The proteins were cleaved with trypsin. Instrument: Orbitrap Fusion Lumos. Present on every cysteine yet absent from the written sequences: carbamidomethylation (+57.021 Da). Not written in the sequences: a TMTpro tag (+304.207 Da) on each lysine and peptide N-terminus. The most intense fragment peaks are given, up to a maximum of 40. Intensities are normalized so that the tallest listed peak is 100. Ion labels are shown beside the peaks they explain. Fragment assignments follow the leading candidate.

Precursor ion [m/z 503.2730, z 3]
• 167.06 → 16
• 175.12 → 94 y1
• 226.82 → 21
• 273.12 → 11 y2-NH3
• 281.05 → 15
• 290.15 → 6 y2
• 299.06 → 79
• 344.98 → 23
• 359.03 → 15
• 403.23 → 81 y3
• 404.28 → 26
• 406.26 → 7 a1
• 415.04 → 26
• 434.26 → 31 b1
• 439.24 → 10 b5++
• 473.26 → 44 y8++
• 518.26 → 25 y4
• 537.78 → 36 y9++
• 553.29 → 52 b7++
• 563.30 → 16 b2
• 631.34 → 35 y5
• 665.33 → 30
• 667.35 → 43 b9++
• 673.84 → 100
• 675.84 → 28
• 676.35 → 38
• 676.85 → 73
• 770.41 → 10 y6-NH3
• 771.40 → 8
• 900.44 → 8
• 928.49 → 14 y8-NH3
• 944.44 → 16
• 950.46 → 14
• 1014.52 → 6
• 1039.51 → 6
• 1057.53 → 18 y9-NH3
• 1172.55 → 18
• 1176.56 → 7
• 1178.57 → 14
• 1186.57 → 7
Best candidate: EEGTRLDLDR
How sure: near certain, 99%
Lower-ranked matches: none close
Formula: C56[13C]7H107N17[15N]2O23 | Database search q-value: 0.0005